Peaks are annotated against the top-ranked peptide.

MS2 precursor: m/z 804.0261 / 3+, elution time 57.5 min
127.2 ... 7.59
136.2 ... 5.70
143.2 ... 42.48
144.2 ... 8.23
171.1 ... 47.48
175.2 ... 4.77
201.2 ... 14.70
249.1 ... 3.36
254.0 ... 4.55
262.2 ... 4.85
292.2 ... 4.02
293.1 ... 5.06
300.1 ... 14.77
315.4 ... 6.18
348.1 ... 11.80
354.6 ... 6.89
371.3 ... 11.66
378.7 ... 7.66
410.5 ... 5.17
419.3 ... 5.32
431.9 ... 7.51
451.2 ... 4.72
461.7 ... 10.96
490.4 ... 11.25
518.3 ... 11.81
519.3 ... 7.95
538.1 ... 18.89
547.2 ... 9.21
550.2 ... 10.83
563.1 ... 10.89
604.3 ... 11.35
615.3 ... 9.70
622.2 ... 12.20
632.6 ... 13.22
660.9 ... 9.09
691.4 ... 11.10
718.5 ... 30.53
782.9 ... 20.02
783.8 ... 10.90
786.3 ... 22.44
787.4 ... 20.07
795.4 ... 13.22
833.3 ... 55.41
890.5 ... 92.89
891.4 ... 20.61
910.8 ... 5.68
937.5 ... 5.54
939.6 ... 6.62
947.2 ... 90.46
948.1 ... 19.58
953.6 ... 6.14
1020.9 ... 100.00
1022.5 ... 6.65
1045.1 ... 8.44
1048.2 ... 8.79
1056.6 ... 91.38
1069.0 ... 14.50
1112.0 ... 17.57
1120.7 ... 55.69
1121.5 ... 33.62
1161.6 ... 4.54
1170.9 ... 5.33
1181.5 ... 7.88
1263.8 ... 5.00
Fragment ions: 143.2 a2 | 171.1 b2 | 175.2 y1 | 262.2 y2 | 300.1 b3 | 371.3 b4 | 490.4 a5 | 518.3 b5 | 547.2 y4 | 632.6 y10++ | 718.5 y12++ | 833.3 y14++ | 890.5 y15++ | 947.2 y16++ | 1020.9 y17++ | 1120.7 y19++ | 1263.8 y10
Potential peptides:
  AVEAFIDTQGDEAEEEERESR - firm
Mods: none | Calculated mass: 2409.0568 Da | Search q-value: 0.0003 | Order taken from the database: A1-V2, T8-Q9, G10-D11, E12-E17, R18-E19

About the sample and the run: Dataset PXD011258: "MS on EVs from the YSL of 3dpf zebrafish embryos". Derived from Danio rerio. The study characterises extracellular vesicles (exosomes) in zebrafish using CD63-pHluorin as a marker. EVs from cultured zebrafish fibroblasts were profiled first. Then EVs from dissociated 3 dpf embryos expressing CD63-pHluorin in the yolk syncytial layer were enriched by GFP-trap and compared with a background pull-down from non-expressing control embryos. Embryos dissociated with collagenase I; exosomes isolated from supernatant by ultracentrifugation; GFP-trap enrichment; nanoLC C18 100 min gradient on Orbitrap Fusion, HCD with ion trap MS2. Sample details: material: extracellular vesicles. Cleaved with trypsin. Fragmentation was carried out by HCD, with LTQ Orbitrap as the instrument. Low-resolution MS/MS; allow 0.5 m/z on fragment masses.